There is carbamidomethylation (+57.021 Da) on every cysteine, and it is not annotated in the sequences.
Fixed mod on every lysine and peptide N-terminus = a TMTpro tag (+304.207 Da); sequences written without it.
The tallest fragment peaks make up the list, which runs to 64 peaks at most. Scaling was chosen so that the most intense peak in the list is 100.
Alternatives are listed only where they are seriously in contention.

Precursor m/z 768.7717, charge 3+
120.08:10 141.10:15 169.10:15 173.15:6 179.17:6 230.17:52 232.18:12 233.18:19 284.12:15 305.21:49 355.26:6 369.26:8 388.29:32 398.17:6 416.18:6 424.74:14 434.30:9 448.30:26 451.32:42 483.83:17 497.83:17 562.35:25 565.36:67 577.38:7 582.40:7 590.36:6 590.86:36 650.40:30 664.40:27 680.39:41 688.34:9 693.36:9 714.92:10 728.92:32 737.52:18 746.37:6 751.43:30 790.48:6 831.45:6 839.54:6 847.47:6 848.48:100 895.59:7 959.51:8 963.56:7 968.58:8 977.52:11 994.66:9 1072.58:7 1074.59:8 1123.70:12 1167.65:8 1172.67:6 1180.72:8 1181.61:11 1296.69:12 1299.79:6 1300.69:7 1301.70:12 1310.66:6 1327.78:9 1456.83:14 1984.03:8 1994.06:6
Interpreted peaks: 120.08 = imm. F, 141.10 = int. PA-28, 169.10 = int. PA, 284.12 = int. PAD, 305.21 = tag ion, 369.26 = b1^2+, 398.17 = int. PADN, 424.74 = y5^2+, 434.30 = y1-17, 448.30 = b3^2+, 451.32 = y1, 497.83 = b4^2+, 562.35 = b5^2+, 565.36 = y2, 590.86 = b6^2+, 664.40 = b7^2+, 680.39 = y3, 728.92 = b8^2+, 737.52 = b1, 751.43 = y4, 831.45 = y5-17, 848.48 = y5, 895.59 = b3, 959.51 = y6-18, 977.52 = y6, 994.66 = b4, 1123.70 = b5, 1180.72 = b6, 1181.61 = y8, 1299.79 = a7, 1310.66 = y9, 1327.78 = b7, 1456.83 = b8
Rank 1: KGTVEGFEPADNK (99%)
Elemental formula: C84[13C]21H169N19[15N]6O31
Theoretical neutral mass: 2303.2943 Da
Organism: Homo sapiens
Observed mass: 2303.293 Da

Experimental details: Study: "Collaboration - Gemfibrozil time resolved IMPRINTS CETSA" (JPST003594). Sample species: Homo sapiens. The sample: strain: PC3; fraction: 12. Protease for the digest: trypsin. MS2 spectra: HCD, acquired on Q Exactive.